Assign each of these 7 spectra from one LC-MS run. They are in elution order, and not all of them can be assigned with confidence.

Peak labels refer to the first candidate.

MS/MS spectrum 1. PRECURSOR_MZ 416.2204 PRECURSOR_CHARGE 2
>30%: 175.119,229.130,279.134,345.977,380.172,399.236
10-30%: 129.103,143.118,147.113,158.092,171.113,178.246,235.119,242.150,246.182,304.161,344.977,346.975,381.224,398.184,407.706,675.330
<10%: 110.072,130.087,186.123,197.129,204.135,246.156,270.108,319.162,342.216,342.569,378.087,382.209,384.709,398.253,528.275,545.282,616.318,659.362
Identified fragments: none made
Putative peptide: no reliable match

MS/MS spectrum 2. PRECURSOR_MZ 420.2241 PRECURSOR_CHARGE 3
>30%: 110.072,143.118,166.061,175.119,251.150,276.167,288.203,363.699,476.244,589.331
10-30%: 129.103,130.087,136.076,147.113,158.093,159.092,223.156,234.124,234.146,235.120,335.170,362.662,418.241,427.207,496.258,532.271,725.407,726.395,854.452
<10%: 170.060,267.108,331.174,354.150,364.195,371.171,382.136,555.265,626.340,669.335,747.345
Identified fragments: 476.244: y4, 129.103: y1-H2O, 147.113: y1, 854.452: b8, 130.087: y1-NH3
Putative peptide: LADILQEAEEK
P(correct): 0.35

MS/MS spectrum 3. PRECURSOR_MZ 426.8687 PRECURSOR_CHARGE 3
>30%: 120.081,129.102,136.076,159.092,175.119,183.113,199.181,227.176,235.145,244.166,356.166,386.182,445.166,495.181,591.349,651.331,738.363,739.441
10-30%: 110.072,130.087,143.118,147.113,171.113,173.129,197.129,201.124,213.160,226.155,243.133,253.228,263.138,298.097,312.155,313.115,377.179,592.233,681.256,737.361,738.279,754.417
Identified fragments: 244.166: y2, 445.166: b3, 120.081: F immonium, 129.102: y1-H2O, 147.113: y1, 298.097: b2, 592.233: b4, 110.072: H immonium, 130.087: y1-NH3, 226.155: y2-H2O
Putative peptide: C(cam)HFFIGTGDPK
P(correct): 0.80

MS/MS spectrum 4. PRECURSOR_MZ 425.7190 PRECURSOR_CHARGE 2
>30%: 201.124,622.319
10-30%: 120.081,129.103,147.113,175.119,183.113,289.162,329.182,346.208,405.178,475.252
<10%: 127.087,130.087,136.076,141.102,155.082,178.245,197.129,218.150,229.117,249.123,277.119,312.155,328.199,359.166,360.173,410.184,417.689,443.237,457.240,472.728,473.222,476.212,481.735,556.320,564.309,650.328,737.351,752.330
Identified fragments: 201.124: a2, 622.319: y5, 475.252: y4, 120.081: F immonium, 405.178: internal-FEQ, 129.103: y1-H2O, 329.182: y3-NH3, 346.208: y3, 147.113: y1, 457.240: y4-H2O, 328.199: y3-H2O, 218.150: y2, 229.117: b2, 130.087: y1-NH3, 277.119: internal-FE, 476.212: internal-FEQA, 249.123: internal-FE-CO
Putative peptide: DLFEQAK
P(correct): 0.90

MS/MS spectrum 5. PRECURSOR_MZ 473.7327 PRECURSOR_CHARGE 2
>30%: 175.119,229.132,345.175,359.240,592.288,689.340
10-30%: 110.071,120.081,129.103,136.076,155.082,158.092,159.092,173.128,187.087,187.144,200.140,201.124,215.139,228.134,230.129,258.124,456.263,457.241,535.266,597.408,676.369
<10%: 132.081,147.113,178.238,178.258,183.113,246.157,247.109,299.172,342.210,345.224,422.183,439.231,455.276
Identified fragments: 689.340: y6, 175.119: y1, 345.175: y6++, 592.288: y5, 201.124: internal-LS, 173.128: internal-LS-CO, 230.129: a2, 158.092: y1-NH3, 258.124: b2, 535.266: y4, 155.082: internal-PG, 159.092: W immonium, 422.183: y3, 183.113: internal-LS-H2O
Putative peptide: AWPGLSC(cam)R
P(correct): 0.90

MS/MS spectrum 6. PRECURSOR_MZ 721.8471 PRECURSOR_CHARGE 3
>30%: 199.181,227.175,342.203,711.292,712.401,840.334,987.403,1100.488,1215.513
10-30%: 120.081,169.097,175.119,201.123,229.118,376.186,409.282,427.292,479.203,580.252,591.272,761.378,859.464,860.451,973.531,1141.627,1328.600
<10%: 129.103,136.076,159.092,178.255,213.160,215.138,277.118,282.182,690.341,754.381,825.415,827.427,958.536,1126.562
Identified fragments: none made
Putative peptide: none found
Several fragments fit a peptide of similar m/z: ILDLFEMTC(cam)GSR/2 at m/z 721.34, with 175.119: y1, 227.175: b2, 342.203: b3, 479.203: y4, 580.252: y5, 711.292: y6, 840.334: y7, 987.403: y8, 1100.488: y9, 1215.513: y10, 1328.600: y11

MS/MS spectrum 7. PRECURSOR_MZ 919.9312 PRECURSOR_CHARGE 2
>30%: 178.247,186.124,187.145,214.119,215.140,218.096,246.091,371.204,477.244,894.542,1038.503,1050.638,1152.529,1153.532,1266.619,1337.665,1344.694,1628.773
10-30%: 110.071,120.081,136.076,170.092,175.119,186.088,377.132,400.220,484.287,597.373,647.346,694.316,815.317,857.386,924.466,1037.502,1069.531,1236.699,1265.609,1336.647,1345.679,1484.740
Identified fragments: none made
Putative peptide: no reliable match

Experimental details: Organism of origin: Moorella thermoacetica ATCC 39073. Sample conditions: strain: ATCC 39073. Proteins were proteolysed with trypsin. Data were collected with HCD fragmentation on Orbitrap Fusion Lumos.